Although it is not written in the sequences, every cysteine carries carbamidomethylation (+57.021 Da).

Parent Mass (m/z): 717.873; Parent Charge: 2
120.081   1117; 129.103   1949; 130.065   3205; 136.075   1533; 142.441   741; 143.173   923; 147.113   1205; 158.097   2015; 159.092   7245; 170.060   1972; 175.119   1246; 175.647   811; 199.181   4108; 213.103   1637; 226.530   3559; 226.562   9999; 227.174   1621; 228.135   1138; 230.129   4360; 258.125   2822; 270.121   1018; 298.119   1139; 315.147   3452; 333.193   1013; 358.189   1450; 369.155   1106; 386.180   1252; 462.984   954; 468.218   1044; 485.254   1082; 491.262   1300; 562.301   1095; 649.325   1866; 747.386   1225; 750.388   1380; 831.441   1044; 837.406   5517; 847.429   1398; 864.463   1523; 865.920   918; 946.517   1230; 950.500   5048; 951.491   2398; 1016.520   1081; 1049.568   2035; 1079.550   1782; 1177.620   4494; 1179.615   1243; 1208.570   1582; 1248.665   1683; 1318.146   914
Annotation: [(147.113, "y1 +K"), (333.193, "y2 +W"), (491.262, "y4 +GT"), (562.301, "y5 +A"), (649.325, "y6 +S"), (750.388, "y7 +T"), (837.406, "y8 +S"), (950.500, "y9 +L"), (1049.568, "y10 +V"), (1177.620, "y12 +GA"), (1248.665, "y13 +A"), (258.125, "b2 +WA"), (315.147, "b3 +G"), (386.180, "b4 +A"), (485.254, "b5 +V"), (129.103, "y1-H2O"), (230.129, "a2"), (358.189, "a4"), (228.135, "internal GAV"), (159.092, "Imm-W")]
Candidate sequences:
  WAGAVLSTSAGTWK: 99%
Modified residues: none
Monoisotopic mass: 1433.7303 Da
Share of listed intensity explained: 48%
Cleavages seen: 12 of 13
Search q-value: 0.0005
Protein: Aspergillopepsin (FOMPIDRAFT_1022551, S8FPQ4)
Precursor neutral mass: 1433.731 Da
Specificity: one end was not made by the enzyme
Residues whose order the peaks leave open: G11-T12

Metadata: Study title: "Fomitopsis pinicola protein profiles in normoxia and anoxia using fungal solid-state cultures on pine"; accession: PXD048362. Sample species: Fomitopsis pinicola. Enzyme used for proteolysis: trypsin. Acquisition instrument: Orbitrap Exploris 480.